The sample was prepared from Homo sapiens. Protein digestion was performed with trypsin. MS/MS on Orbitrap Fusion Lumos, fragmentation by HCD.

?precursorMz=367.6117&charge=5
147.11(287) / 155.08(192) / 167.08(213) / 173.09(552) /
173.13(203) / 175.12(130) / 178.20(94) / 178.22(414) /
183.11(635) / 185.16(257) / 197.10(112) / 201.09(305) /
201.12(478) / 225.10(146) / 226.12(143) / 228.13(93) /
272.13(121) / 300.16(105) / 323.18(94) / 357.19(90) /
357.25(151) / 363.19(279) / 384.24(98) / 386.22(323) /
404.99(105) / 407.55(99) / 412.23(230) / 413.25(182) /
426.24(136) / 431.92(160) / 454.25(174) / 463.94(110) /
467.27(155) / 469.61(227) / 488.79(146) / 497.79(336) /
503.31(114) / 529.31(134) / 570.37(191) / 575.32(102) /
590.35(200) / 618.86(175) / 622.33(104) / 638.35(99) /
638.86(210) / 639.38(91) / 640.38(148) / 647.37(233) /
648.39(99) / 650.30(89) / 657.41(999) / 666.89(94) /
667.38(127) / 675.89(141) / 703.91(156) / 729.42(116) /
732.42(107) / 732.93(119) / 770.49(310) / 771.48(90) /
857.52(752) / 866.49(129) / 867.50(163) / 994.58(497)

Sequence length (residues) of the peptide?
A total of 16 residues.

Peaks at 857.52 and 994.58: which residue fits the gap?
Observed difference: 137.06. Matching residue: histidine (H). Residue mass: 137.06.

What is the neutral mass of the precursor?
The m/z less the proton mass (1.00728), all multiplied by 5, is 1833.022 Da.

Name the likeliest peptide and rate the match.
AAEVLNK(gg)HSLSGRPLK
P(correct): 0.99

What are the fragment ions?
ion	m/z
y1	147.11
y3	357.25
y5	570.37
y6	657.41
y7	770.49
y8	857.52
y9	994.58
y9(2+)	497.79
y10(2+)	618.86
y11(2+)	675.89
y12(2+)	732.42
b3	272.13
y6-NH3	640.38
y9-H2O(2+)	488.79
y11-H2O(2+)	666.89
y11-NH3(2+)	667.38
y12(2+) M+1	732.93

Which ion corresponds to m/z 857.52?
The signal at m/z 857.52 is annotated y8: the last 8 residues (SLSGRPLK), charge 1+.

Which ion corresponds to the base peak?
m/z 657.41 is identified as y6, representing the last 6 residues (SGRPLK), charge 1+.

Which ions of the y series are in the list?
y1, y3, y5, y6, y7, y8, y9, y10, y11 and y12.